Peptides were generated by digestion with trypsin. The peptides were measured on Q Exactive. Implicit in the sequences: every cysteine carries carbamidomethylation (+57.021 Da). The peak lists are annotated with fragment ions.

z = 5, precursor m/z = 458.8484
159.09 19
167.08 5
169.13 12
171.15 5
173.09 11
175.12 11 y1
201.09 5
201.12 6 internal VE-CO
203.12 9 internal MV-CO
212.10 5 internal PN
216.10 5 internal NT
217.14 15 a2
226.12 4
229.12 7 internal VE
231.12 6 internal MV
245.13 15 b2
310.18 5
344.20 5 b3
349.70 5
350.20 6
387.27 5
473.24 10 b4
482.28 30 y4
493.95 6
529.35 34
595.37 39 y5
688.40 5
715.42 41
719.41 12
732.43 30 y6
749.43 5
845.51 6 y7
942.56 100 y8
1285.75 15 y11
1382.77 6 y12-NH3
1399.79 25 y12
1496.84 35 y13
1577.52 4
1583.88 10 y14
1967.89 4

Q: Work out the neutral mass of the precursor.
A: The calculation (m/z − 1.00728) × 5 returns 2289.206 Da.

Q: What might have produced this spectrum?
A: IMVEFSSPNTNKPLHLGHLR [secure, 99%]

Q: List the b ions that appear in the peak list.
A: b2, b3 and b4.

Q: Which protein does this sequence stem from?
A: Arginine--tRNA ligase (argS, A0AAE6IVN8, Treponema phagedenis), residues 125 to 144 (shared; other genes: 1).

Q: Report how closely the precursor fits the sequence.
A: A theoretical m/z of 458.8483 puts the error at +0.2 ppm.